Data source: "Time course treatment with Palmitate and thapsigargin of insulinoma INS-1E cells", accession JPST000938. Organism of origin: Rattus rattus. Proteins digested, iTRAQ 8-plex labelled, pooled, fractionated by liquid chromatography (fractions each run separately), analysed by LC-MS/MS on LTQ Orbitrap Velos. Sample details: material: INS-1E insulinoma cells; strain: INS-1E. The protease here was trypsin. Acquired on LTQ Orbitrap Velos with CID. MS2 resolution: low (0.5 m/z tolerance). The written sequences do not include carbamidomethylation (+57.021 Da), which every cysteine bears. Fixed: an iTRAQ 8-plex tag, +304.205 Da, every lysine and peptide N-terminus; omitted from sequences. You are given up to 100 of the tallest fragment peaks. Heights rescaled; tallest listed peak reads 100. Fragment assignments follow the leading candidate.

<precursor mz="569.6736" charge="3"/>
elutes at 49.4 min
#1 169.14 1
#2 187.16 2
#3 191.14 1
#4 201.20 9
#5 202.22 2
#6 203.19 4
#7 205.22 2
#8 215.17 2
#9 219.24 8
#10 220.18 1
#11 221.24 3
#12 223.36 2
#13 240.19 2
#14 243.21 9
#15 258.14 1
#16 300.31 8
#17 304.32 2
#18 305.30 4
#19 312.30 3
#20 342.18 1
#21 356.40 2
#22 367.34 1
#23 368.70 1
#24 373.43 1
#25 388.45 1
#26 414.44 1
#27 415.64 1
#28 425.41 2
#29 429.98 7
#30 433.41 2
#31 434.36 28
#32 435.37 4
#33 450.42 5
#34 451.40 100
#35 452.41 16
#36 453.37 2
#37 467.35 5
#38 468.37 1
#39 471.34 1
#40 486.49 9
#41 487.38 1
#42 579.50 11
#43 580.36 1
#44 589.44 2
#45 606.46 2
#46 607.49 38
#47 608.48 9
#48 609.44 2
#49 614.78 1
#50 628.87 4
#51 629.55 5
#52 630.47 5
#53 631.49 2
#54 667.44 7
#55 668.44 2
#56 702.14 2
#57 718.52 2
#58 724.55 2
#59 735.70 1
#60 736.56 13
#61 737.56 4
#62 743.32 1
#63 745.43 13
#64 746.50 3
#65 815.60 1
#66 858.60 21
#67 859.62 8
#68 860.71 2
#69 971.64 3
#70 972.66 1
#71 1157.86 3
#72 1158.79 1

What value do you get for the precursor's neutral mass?
Evaluating 3 × (m/z − 1.00728) gives 1705.999 Da.

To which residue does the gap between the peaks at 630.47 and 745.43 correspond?
Observed 114.96, residue mass 115.03, matched to aspartate (D).

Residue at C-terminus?
K, lysine.

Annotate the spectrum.
y5²⁺ 425.41; b5²⁺ 429.98; b1 434.36; b1 M+1 435.37; y1 451.40; y1 M+1 452.41; b6²⁺ 486.49; b8²⁺ 579.50; y3 607.49; y3 M+1 608.48; b3 630.47; b3 M+1 631.49; y4-H2O 718.52; y4 736.56; y4 M+1 737.56; b4 745.43; b4 M+1 746.50; b5 858.60; b5 M+1 859.62; b6 971.64; b6 M+1 972.66; b8 1157.86; b8 M+1 1158.79

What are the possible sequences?
  EPVDIIEGVK: near certain

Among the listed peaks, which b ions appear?
b1, b3, b4, b5, b6 and b8.

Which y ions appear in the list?
y1, y3, y4 and y5.